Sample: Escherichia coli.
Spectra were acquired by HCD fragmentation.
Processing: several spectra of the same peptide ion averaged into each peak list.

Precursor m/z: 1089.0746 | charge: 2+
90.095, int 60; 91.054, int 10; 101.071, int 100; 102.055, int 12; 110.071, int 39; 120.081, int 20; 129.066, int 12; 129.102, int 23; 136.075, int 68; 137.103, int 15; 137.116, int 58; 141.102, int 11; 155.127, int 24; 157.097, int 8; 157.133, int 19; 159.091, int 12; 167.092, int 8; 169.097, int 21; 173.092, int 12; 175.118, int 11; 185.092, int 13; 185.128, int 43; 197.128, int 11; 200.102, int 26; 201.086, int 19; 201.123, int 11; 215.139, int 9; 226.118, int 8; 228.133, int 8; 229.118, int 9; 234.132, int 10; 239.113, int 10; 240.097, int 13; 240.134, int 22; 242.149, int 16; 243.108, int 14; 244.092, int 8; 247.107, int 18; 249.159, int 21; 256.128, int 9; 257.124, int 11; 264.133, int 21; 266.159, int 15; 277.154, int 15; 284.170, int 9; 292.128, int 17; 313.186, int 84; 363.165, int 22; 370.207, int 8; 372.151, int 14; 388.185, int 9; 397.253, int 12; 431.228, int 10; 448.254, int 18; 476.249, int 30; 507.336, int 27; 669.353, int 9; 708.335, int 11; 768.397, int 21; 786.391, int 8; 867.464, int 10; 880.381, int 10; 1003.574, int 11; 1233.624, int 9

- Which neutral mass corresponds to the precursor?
  Taking the proton mass 1.00728 off the m/z and then multiplying by 2 gives 2176.135 Da.

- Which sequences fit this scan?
  LAQYIQQVDDK[Label:13C(6)15N(2)]VNQELEK[Label:13C(6)15N(2)], confident

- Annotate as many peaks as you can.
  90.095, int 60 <unassigned>; 91.054, int 10 <unassigned>; 101.071, int 100 <imm Q>; 102.055, int 12 <imm E>; 110.071, int 39 <unassigned>; 120.081, int 20 <unassigned>; 129.066, int 12 <unassigned>; 129.102, int 23 <unassigned>; 136.075, int 68 <imm Y>; 137.103, int 15 <unassigned>; 137.116, int 58 <y1-18>; 141.102, int 11 <unassigned>; 155.127, int 24 <y1>; 157.097, int 8 <unassigned>; 157.133, int 19 <a2>; 159.091, int 12 <unassigned>; 167.092, int 8 <unassigned>; 169.097, int 21 <unassigned>; 173.092, int 12 <unassigned>; 175.118, int 11 <unassigned>; 185.092, int 13 <unassigned>; 185.128, int 43 <b2>; 197.128, int 11 <unassigned>; 200.102, int 26 <unassigned>; 201.086, int 19 <unassigned>; 201.123, int 11 <unassigned>; 215.139, int 9 <unassigned>; 226.118, int 8 <unassigned>; 228.133, int 8 <unassigned>; 229.118, int 9 <unassigned>; 234.132, int 10 <unassigned>; 239.113, int 10 <unassigned>; 240.097, int 13 <unassigned>; 240.134, int 22 <unassigned>; 242.149, int 16 <unassigned>; 243.108, int 14 <unassigned>; 244.092, int 8 <unassigned>; 247.107, int 18 <unassigned>; 249.159, int 21 <unassigned>; 256.128, int 9 <unassigned>; 257.124, int 11 <unassigned>; 264.133, int 21 <unassigned>; 266.159, int 15 <y2-18>; 277.154, int 15 <unassigned>; 284.170, int 9 <y2>; 292.128, int 17 <unassigned>; 313.186, int 84 <b3>; 363.165, int 22 <int. AQY>; 370.207, int 8 <int. IQQ>; 372.151, int 14 <int. NQE>; 388.185, int 9 <unassigned>; 397.253, int 12 <y3>; 431.228, int 10 <unassigned>; 448.254, int 18 <a4>; 476.249, int 30 <b4>; 507.336, int 27 <unassigned>; 669.353, int 9 <unassigned>; 708.335, int 11 <unassigned>; 768.397, int 21 <y6>; 786.391, int 8 <y13-17^2>; 867.464, int 10 <y7>; 880.381, int 10 <unassigned>; 1003.574, int 11 <y8>; 1233.624, int 9 <y10>